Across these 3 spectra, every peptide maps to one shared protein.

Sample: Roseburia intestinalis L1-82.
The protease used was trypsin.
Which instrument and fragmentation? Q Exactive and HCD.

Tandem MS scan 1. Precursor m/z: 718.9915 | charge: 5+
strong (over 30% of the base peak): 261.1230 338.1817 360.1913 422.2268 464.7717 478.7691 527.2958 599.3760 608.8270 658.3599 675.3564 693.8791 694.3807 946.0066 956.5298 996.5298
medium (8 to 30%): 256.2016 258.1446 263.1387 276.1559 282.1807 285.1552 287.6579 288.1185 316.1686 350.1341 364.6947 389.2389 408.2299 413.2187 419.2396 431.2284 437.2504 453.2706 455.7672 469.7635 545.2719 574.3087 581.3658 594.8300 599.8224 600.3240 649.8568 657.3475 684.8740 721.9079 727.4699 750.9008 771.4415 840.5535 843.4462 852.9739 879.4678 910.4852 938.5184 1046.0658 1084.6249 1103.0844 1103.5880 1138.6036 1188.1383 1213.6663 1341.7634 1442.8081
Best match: HVTVHTPAIPYVANVTADYVTKEEDIKPLLEK (0.99)
Marked peaks: 276.1559 [y2], 389.2389 [y3], 599.3760 [y5], 727.4699 [y6], 840.5535 [y7], 1084.6249 [y9], 1213.6663 [y10], 1341.7634 [y11], 1442.8081 [y12], 721.9079 [y12(2+)], 771.4415 [y13(2+)], 852.9739 [y14(2+)], 910.4852 [y15(2+)], 946.0066 [y16(2+)], 996.5298 [y17(2+)], 1046.0658 [y18(2+)], 1103.0844 [y19(2+)], 1138.6036 [y20(2+)], 1188.1383 [y21(2+)], 338.1817 [b3], 437.2504 [b4], 574.3087 [b5], 287.6579 [b5(2+)], 675.3564 [b6], 258.1446 [b7(3+)], 843.4462 [b8], 422.2268 [b8(2+)], 956.5298 [b9], 478.7691 [b9(2+)], 527.2958 [b10(2+)], 608.8270 [b11(2+)], 658.3599 [b12(2+)], 693.8791 [b13(2+)], 750.9008 [b14(2+)], 581.3658 [y5-18], 419.2396 [b4-18], 657.3475 [b6-18], 413.2187 [b8-18(2+)], 938.5184 [b9-18], 469.7635 [b9-18(2+)], 599.8224 [b11-18(2+)], 684.8740 [b13-18(2+)], 261.1230 [int. PY], 263.1387 [int. YV], 282.1807 [int. PAI], 285.1552 [int. VAN], 288.1185 [int. TAD], 350.1341 [int. ADY], 360.1913 [int. PYV], 431.2284 [int. PYVA], 453.2706 [int. PLLE], 545.2719 [int. PYVAN], 600.3240 [b11-18(2+) iso1], 694.3807 [b13(2+) iso1], 1103.5880 [y19(2+) iso1]

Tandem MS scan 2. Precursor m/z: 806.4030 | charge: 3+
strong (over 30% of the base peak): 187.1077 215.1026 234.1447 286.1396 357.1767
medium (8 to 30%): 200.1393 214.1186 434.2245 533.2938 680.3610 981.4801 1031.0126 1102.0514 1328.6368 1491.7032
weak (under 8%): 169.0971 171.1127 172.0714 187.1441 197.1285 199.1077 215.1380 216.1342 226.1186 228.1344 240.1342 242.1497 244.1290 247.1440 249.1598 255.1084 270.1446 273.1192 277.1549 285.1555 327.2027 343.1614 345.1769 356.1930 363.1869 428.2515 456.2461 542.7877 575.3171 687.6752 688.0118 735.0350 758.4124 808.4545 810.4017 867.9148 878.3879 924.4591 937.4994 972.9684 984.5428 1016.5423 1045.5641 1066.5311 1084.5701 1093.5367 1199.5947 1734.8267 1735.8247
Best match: DVAAVNIDKYEDFEKFVAESK (0.99)
Marked peaks: 234.1447 [y2], 363.1869 [y3], 434.2245 [y4], 533.2938 [y5], 680.3610 [y6], 808.4545 [y7], 937.4994 [y8], 1084.5701 [y9], 542.7877 [y9(2+)], 1199.5947 [y10], 1328.6368 [y11], 1491.7032 [y12], 810.4017 [y13(2+)], 1734.8267 [y14], 867.9148 [y14(2+)], 924.4591 [y15(2+)], 981.4801 [y16(2+)], 1031.0126 [y17(2+)], 1066.5311 [y18(2+)], 1102.0514 [y19(2+)], 735.0350 [y19(3+)], 215.1026 [b2], 286.1396 [b3], 357.1767 [b4], 456.2461 [b5], 216.1342 [y2-18], 345.1769 [y3-18], 972.9684 [y16-17(2+)], 1093.5367 [y19-17(2+)], 187.1077 [a2], 428.2515 [a5], 171.1127 [int. VA], 200.1393 [int. NI-28], 214.1186 [int. VN], 228.1344 [int. NI], 242.1497 [int. VAA], 244.1290 [int. DK], 247.1440 [int. FV], 285.1555 [int. AVN], 327.2027 [int. VNI], 343.1614 [int. NID], 356.1930 [int. AAVN], 1735.8247 [y14 iso1]

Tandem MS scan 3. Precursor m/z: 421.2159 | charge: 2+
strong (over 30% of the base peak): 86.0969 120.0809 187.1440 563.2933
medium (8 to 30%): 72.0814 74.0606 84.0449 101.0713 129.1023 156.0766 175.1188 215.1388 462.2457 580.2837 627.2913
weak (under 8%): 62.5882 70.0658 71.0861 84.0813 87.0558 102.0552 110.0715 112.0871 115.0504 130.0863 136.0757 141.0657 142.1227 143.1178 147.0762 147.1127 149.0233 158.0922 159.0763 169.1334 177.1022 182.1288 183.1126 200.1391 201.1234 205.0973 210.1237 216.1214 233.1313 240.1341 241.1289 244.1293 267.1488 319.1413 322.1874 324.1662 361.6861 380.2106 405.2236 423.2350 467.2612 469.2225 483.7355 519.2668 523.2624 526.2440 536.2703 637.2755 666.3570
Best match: TLTGFM(ox)R (0.98)
Marked peaks: 175.1188 [y1], 469.2225 [y3], 526.2440 [y4], 627.2913 [y5], 215.1388 [b2], 158.0922 [y1-17], 405.2236 [y3-64], 462.2457 [y4-64], 563.2933 [y5-64], 361.6861 [y6-18(2+)], 74.0606 [a1], 187.1440 [a2], 141.0657 [int. TG-18], 159.0763 [int. TG], 177.1022 [int. GF-28], 205.0973 [int. GF], 86.0969 [Imm-L/I], 112.0871 [Imm-R-17], 120.0809 [Imm-F]

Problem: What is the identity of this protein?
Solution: Malonyl CoA-acyl carrier protein transacylase (fabD, A0AAQ2U903).

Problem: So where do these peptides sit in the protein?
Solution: HVTVHTPAIPYVANVTADYVTKEEDIKPLLEK (242-273), TLTGFMR (304-310), DVAAVNIDKYEDFEKFVAESK (315-335).

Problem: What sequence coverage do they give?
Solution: Sequence coverage is 18% (60 of 337 residues).